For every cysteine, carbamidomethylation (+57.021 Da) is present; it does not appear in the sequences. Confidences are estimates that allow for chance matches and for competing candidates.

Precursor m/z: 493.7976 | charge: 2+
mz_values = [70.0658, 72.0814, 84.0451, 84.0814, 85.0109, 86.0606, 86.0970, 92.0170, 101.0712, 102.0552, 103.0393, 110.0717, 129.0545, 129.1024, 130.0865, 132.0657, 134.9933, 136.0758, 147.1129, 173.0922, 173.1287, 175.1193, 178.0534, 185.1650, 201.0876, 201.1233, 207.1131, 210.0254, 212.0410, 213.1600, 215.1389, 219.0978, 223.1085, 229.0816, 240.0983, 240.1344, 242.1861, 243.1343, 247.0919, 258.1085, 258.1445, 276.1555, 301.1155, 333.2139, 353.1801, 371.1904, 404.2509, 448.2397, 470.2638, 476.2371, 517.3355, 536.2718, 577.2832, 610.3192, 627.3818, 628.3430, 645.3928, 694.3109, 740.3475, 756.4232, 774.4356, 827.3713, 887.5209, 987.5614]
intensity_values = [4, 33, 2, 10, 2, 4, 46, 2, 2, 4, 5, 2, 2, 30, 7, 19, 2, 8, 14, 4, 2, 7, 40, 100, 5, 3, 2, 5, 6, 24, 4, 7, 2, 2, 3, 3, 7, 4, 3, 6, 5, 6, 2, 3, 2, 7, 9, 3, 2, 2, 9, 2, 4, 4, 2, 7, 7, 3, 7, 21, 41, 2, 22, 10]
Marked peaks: y1 +K at 147.1129, y2 +E at 276.1555, y3 +K at 404.2509, y4 +L at 517.3355, y5 +Q at 645.3928, y6 +E at 774.4356, y7 +I at 887.5209, b2 +VI at 213.1600, b4 +EQ at 470.2638, y1-H2O at 129.1024, y1-NH3 at 130.0865, y2-H2O at 258.1445, y5-H2O at 627.3818, y6-H2O at 756.4232, a2 at 185.1650, int. IE-CO at 215.1389, int. EQ-H2O at 240.0983, int. LK at 242.1861, int. IE at 243.1343, int. EQ at 258.1085, int. IEQ-H2O at 353.1801, int. IEQ at 371.1904, imm V at 72.0814, imm E-H2O at 84.0451, imm K-NH3 at 84.0814, imm L/I at 86.0970, imm Q at 101.0712, imm E at 102.0552
Match: VIEQLKEK
Estimated confidence: 99%
PTMs: none
Elemental formula: C44H79N11O14
Monoisotopic mass: 985.5808 Da
Explained intensity: 69%
Backbone bonds with an ion: 7 of 7
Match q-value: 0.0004
Species: Saccharomyces cerevisiae
Precursor neutral mass: 985.581 Da
Order not fixed by the main ion series: none

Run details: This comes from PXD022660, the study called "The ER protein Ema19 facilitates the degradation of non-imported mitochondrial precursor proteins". The study's record names Chlamydomonas reinhardtii and Saccharomyces cerevisiae. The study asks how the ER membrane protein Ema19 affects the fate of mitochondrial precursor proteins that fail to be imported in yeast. Recorded for this sample: material: cell lysate; medium: full medium with 2% glucose; extract: GFP-Trap co-immunoprecipitation, on-bead tryptic digest. Peptides were produced with trypsin as the protease. The measurements were made on Q Exactive HF. Fragment m/z values are singly charged equivalents where a charge could be assigned, and as recorded otherwise.